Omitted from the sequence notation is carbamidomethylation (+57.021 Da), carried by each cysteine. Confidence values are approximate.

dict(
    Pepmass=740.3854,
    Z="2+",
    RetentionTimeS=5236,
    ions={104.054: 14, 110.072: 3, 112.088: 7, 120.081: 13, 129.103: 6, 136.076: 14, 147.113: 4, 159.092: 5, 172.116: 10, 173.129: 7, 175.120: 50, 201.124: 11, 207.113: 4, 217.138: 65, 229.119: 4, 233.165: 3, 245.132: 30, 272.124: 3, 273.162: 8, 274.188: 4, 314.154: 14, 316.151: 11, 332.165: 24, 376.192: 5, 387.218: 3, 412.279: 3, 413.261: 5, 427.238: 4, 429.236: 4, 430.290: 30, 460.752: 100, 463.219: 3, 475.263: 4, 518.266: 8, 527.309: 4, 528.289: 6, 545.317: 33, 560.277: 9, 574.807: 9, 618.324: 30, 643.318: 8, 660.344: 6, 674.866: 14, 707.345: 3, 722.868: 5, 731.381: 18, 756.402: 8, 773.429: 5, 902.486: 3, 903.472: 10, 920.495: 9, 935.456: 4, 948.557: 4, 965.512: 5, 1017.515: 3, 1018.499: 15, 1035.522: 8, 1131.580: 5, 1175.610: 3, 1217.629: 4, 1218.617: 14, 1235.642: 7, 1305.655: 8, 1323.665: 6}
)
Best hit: MLSLDFLDDVRR
Probability: 0.99
Other contenders: none
Mods: none; Elemental formula: C64H106N18O20S; Calculated monoisotopic mass: 1478.7551 Da; Backbone bonds with an ion: 10 of 11; Precursor neutral mass: 1478.756 Da; Order not shown by the fragments: V10-R11
Assigned peaks:
| m/z | ion |
|---|---|
| 460.752 | y7 2+ |
| 217.138 | a2 |
| 175.120 | y1 |
| 545.317 | y4 |
| 618.324 | y10 2+ |
| 430.290 | y3 |
| 245.132 | b2 |
| 332.165 | b3 |
| 731.381 | precursor-H2O 2+ |
| 1018.499 | y8-NH3 |
| 314.154 | b3-H2O |
| 104.054 | imm M |
| 674.866 | y11 2+ |
| 1218.617 | y10-NH3 |
| 120.081 | imm F |
| 316.151 | int SLD |
| 201.124 | int LS |
| 903.472 | y7-NH3 |
| 560.277 | b5 |
| 920.495 | y7 |
| 574.807 | y9 2+ |
| 643.318 | y5-NH3 |
| 756.402 | y6-NH3 |
| 1035.522 | y8 |
| 1305.655 | b11 |
| 518.266 | y8 2+ |
| 173.129 | int LS-CO |
| 1235.642 | y10 |
| 112.088 | imm R-NH3 |
| 528.289 | y4-NH3 |
| 660.344 | y5 |
| 773.429 | y6 |
| 1131.580 | y9-NH3 |
| 413.261 | y3-NH3 |
| 527.309 | y4-H2O |
| 427.238 | b4-H2O |
| 935.456 | b8 |
| 1217.629 | y10-H2O |
| 429.236 | int LSLD |
| 229.119 | int LD |
| 707.345 | b6 |
| 902.486 | y7-H2O |
| 1017.515 | y8-H2O |
| 412.279 | y3-H2O |
| 463.219 | int SLDF |
| 387.218 | y6 2+ |

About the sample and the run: Sample origin: Homo sapiens. Enzymatic digestion was performed using trypsin. Which fragmentation method? HCD.